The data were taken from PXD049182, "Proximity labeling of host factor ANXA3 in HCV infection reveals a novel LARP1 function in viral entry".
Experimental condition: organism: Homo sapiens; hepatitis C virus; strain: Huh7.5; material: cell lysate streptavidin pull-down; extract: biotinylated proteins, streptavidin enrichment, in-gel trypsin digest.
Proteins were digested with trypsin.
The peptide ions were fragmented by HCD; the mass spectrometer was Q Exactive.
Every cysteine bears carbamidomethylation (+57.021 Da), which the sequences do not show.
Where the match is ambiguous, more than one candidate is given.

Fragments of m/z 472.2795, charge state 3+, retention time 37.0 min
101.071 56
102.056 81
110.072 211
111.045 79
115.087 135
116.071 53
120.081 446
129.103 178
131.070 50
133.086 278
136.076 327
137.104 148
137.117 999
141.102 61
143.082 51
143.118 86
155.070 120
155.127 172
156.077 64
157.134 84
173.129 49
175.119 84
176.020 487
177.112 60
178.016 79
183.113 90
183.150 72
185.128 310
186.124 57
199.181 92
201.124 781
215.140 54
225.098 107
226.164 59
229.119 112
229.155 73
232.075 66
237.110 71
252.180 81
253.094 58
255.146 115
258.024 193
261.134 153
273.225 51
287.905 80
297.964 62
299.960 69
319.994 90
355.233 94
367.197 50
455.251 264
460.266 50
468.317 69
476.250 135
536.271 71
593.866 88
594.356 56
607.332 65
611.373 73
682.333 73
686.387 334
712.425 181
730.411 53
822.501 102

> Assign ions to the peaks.
185.128: y1 +R(+10)
476.250: y3 +YQ
686.387: y5 +PI
822.501: y6 +K(+8)
593.866: y9(2+) +DLK(+8)
229.119: b2 +DL
712.425: b6-17
201.124: a2
101.071: imm(Q)
136.076: imm(Y)

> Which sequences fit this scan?
DLDLK(+8)K(+8)PIYQR(+10)
Certainty: 0.95

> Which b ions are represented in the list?
b2.

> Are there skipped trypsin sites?
No missed sites.